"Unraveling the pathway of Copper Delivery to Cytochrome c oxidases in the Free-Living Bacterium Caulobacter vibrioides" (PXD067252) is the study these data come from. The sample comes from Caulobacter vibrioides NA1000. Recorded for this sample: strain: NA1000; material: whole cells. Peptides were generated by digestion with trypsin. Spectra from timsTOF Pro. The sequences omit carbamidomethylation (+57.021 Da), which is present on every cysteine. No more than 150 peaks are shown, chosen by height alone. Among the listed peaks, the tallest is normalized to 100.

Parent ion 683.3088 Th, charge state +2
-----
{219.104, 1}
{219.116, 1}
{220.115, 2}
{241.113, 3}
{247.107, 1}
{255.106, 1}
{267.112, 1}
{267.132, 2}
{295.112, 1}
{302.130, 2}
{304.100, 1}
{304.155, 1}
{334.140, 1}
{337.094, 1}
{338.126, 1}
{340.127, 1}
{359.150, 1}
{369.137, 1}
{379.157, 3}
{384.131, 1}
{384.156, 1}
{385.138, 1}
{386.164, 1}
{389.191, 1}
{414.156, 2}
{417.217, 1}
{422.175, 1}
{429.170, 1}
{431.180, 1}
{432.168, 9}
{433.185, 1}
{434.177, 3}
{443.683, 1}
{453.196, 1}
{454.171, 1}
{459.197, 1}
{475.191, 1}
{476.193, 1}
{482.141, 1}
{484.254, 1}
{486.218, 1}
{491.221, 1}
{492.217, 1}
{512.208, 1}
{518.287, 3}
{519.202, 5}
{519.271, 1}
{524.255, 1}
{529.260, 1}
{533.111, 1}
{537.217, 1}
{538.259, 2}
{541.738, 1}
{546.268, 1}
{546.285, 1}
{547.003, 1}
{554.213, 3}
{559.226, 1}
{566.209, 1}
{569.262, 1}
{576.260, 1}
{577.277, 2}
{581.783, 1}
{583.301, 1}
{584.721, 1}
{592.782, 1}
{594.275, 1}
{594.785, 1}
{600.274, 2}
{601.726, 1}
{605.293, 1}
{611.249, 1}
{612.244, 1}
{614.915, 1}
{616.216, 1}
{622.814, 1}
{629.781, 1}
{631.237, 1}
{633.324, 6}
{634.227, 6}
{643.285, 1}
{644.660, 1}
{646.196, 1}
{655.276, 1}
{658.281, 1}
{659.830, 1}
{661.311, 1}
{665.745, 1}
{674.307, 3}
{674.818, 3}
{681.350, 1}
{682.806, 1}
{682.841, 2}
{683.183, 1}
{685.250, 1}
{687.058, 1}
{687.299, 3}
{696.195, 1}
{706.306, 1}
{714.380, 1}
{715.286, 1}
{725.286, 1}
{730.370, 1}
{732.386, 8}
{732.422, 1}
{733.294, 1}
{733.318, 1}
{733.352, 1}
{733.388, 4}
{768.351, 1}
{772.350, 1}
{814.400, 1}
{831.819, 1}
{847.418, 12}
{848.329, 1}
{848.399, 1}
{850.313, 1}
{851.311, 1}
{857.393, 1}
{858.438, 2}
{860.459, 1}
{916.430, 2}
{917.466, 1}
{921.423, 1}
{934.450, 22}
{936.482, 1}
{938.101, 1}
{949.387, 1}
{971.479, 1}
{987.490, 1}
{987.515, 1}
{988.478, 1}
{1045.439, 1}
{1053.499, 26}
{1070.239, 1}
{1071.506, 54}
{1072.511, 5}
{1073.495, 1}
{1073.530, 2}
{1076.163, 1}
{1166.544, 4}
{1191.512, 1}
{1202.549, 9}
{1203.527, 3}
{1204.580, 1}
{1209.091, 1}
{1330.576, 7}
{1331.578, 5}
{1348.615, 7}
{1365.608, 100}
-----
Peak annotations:
267.11: a2
295.11: b2
340.13: internal-HSD
414.16: b3-H2O
431.18: internal-DVDT
432.17: b3
475.19: b8++
518.29: y4
519.20: b4
592.78: y10-H2O++
616.22: b5-H2O
633.32: y5
634.23: b5
674.31: prec-H2O++
714.38: y6-H2O
715.29: b6-H2O
732.39: y6
733.29: b6
847.42: y7
848.33: b7
916.43: y8-H2O
934.45: y8
949.39: b8
1053.50: y9-H2O
1071.51: y9
1072.51: y9 M+1
1191.51: b10
1202.55: y10
1365.61: prec
Hits:
  YMHSDVDTIER (near certain)
Calculated monoisotopic mass: 1364.6031 Da | Share of listed intensity explained: 65% | Bond coverage: 9 of 10 | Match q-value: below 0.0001 | Source protein: UvrABC system protein B (uvrB, A0A0H3CCA9) | Location: 521-531 | Taxon: Caulobacter vibrioides | Neutral mass: 1364.603 Da